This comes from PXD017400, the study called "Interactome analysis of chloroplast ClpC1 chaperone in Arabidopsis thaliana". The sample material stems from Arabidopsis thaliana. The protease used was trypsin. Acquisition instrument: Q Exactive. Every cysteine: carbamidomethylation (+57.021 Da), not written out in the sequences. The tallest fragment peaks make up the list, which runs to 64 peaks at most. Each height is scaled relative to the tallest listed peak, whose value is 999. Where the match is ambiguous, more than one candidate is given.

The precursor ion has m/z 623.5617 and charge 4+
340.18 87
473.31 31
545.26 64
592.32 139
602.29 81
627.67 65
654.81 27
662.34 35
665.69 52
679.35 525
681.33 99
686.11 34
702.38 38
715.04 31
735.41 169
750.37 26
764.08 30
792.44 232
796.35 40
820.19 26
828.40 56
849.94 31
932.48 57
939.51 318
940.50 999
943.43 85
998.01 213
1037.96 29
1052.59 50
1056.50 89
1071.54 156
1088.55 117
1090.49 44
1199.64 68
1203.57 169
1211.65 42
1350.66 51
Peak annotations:
m/z 340.18: y6++
m/z 592.32: y5
m/z 679.35: y6
m/z 681.33: internal PSRPQD
m/z 792.44: y7
m/z 939.51: y8
m/z 940.50: y16++
m/z 998.01: y17++
m/z 1052.59: y9
m/z 1071.54: y18++
Best candidate: MAFFDPSRPQDFLFISGTKMR
How sure: highly likely, 90%
Alternative assignments: none found
Molecular formula: C114H171N29O30S2; Explained intensity: 64%; Backbone bonds with an ion: 8 of 20; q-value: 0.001; Protein's organism: Arabidopsis thaliana; Neutral mass: 2490.218 Da; Residues the ladder does not order: M1-F3, P6-F12, G17-R21